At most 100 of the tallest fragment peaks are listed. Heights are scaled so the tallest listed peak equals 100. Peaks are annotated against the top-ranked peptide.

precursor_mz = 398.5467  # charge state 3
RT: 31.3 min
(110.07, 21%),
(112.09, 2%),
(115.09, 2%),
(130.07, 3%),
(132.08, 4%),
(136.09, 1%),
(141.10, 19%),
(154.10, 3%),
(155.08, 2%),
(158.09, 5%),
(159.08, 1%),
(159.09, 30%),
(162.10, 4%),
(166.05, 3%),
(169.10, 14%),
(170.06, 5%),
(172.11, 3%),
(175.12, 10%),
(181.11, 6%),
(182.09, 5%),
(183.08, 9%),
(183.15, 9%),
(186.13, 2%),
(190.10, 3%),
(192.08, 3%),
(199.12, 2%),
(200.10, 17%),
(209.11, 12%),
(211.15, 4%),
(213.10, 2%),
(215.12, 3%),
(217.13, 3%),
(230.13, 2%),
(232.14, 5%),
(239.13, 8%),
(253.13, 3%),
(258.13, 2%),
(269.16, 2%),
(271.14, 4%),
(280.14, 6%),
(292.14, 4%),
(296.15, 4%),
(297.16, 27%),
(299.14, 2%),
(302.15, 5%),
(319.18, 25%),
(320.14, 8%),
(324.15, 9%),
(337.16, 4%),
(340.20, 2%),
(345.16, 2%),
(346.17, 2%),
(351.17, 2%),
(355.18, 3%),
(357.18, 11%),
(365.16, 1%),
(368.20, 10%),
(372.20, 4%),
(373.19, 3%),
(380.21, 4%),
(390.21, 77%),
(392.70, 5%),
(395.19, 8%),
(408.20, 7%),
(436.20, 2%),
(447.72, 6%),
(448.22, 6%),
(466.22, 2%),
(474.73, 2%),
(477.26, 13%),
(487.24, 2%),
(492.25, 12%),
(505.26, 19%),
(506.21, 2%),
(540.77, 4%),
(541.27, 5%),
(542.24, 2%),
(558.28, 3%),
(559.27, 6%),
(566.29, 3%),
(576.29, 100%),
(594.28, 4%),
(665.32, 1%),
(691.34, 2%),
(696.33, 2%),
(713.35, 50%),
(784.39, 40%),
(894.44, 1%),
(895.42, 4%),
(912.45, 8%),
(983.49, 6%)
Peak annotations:
110.07 immonium H
112.09 immonium R-NH3
141.10 int PA-CO
158.09 y1-NH3
159.08 int AS
159.09 immonium W
169.10 int PA
172.11 int AQ-CO
175.12 y1
181.11 int AH-CO
183.15 a2
200.10 int AQ
209.11 int AH
211.15 b2
215.12 y2-NH3
230.13 int WA-CO
232.14 y2
258.13 int WA
271.14 int AQA
280.14 y5-NH3^2+
296.15 int HW-CO
297.16 int PAQ
302.15 y3-NH3
319.18 y3
324.15 int HW
337.16 int QAH
357.18 y6^2+
368.20 int PAQA
372.20 y4-H2O
373.19 y4-NH3
390.21 y4
392.70 y7^2+
395.19 int AHW
408.20 int AQAH
447.72 y8-H2O^2+
448.22 y8-NH3^2+
466.22 int AHWA
492.25 y9^2+
505.26 int PAQAH
540.77 y10^2+
541.27 y10^2+ iso1
558.28 y5-H2O
559.27 y5-NH3
576.29 y5
691.34 int PAQAHW
696.33 y6-NH3
713.35 y6
784.39 y7
894.44 y8-H2O
895.42 y8-NH3
912.45 y8
983.49 y9
Candidate: LPAQAHWASGR, 0.99
Mods: none
Elemental formula: C53H80N18O14
Calculated monoisotopic mass: 1192.6101 Da
Share of listed intensity explained: 83%
Source protein: Arf-GAP with SH3 domain, ANK repeat and PH domain-containing protein 3 (ASAP3, Q8TDY4)
Position in protein: 715-725
Taxon: Homo sapiens
Stretches of unproven order: none

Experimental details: The sample derives from Homo sapiens. The enzyme used for digestion was trypsin. Frag. method: HCD.